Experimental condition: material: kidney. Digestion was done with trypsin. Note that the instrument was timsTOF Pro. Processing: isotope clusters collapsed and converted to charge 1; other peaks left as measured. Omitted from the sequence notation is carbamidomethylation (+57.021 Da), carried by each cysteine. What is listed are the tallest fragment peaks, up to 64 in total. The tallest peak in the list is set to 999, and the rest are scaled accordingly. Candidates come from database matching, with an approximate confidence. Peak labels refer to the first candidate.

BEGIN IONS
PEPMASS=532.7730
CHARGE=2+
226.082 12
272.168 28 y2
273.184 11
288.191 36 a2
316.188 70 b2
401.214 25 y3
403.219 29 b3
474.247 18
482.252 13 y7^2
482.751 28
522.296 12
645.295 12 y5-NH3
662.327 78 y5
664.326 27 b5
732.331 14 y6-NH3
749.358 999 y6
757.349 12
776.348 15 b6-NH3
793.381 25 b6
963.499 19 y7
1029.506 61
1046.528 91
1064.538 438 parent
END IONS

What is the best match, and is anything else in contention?
#1 TK(hib)SFNEPR (fairly high)

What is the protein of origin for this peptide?
Guanylate-binding protein 2 (Gbp2, Q9Z0E6), residues 214 to 221.

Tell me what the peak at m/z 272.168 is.
The m/z 272.168 peak is y2, meaning the last 2 residues (PR), charge 1+.

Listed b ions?
b2, b3, b5 and b6.